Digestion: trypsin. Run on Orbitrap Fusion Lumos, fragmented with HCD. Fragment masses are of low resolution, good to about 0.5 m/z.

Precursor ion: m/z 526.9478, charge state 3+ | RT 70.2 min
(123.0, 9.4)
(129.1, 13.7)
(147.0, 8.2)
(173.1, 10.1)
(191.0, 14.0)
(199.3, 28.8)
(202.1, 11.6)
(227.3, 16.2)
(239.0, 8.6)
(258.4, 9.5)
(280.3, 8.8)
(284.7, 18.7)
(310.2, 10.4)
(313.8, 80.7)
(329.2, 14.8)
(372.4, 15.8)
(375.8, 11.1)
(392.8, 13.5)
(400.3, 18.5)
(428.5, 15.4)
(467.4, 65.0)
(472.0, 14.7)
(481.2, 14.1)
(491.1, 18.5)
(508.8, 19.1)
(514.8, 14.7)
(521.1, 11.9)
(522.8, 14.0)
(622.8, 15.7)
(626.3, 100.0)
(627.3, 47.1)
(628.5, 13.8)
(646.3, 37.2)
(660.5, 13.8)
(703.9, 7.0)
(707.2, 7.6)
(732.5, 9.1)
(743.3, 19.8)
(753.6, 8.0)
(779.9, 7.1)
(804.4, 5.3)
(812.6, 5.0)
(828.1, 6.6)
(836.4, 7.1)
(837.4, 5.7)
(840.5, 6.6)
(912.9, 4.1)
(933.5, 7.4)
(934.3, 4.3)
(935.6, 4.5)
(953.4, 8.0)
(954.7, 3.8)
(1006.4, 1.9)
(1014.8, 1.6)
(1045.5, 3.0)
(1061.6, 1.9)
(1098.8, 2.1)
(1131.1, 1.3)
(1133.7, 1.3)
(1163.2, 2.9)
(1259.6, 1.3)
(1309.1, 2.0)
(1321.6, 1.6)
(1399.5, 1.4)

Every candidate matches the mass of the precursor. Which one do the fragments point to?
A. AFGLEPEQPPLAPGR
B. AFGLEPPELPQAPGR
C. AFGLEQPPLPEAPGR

C.

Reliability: 99%
Fragment assignments: 626.3 -> y6; 313.8 -> y6^2; 467.4 -> y9^2; 627.3 -> y6 iso1; 646.3 -> b6; 743.3 -> b7; 400.3 -> y4; 372.4 -> b7^2; 329.2 -> y3; 191.0 -> a2; 521.1 -> prec-18^3; 202.1 -> b2-17; 953.4 -> b9; 933.5 -> y9; 836.4 -> y8; 840.5 -> b8; 935.6 -> b9-18; 934.3 -> y9 iso1; 1061.6 -> y10